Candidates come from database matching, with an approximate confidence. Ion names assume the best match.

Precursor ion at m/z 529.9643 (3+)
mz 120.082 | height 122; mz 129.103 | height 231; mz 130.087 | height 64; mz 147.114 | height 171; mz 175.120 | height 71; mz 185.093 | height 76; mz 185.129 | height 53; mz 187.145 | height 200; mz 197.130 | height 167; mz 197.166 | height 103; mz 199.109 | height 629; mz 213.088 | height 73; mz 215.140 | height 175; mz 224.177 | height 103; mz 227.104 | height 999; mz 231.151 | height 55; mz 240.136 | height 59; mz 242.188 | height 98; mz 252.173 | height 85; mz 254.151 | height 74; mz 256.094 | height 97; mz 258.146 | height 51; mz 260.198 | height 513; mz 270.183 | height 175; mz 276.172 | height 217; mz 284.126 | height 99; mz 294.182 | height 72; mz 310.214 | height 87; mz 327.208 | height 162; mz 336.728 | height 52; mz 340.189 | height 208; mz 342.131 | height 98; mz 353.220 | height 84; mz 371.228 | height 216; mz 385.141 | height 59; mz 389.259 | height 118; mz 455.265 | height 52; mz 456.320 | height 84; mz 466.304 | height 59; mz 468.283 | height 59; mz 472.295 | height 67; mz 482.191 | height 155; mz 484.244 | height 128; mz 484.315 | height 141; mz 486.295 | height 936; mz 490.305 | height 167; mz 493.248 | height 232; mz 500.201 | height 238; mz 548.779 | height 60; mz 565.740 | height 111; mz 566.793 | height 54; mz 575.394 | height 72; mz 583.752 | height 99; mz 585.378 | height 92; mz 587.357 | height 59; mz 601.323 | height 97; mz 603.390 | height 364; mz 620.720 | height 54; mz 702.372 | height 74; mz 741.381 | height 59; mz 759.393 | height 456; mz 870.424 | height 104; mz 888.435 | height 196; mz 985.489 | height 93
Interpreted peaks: 147.114: y1 +K, 260.198: y2 +L, 486.295: y4 +PE, 601.323: y5 +D, 702.372: y6 +T, 759.393: y7 +G, 888.435: y8 +E, 985.489: y9 +P, 493.248: y9++, 276.172: b2 +FK, 389.259: b3 +I, 490.305: b4 +T, 603.390: b5 +L, 129.103: y1-H2O, 130.087: y1-NH3, 242.188: y2-H2O, 371.228: y3-H2O, 468.283: y4-H2O, 741.381: y7-H2O, 870.424: y8-H2O, 484.244: y9-H2O++, 472.295: b4-H2O, 585.378: b5-H2O, 575.394: a5, 185.093: DP-CO internal, 187.145: IT-CO internal, 197.130: IT-H2O internal, 199.109: PE-CO internal, 213.088: DP internal, 215.140: IT internal, 227.104: PE internal, 284.126: PEG internal, 340.189: LPE internal, 342.131: DPE internal, 456.320: KITL internal, 500.201: PEGTD internal, 120.082: Imm-F
Top hit: FKITLPEGTDPELK [near certain, 99%]
Modified residues: none
Elemental formula: C73H118N16O23
Calculated monoisotopic mass: 1586.8556 Da
Mass error: +9.7 ppm
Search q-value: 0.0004
Order not fixed by the main ion series: F1-K2, P11-E12

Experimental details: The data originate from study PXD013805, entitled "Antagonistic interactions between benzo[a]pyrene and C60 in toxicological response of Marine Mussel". The specimen is from Mytilus galloprovincialis. Marine mussels were exposed for 3 days to benzo[a]pyrene, fullerene (nC60) or mixtures of benzo[a]pyrene with 1 mg/L nC60, against a DMSO vehicle control, to study the interaction of the two contaminants. Label-free shotgun proteomics of digestive gland tissue (3 pooled mussels per replicate) was used alongside DNA damage biomarkers and chemical uptake measurements. Sample details: material: digestive gland. Peptides were generated by digestion with trypsin. Data were collected on LTQ Orbitrap Velos.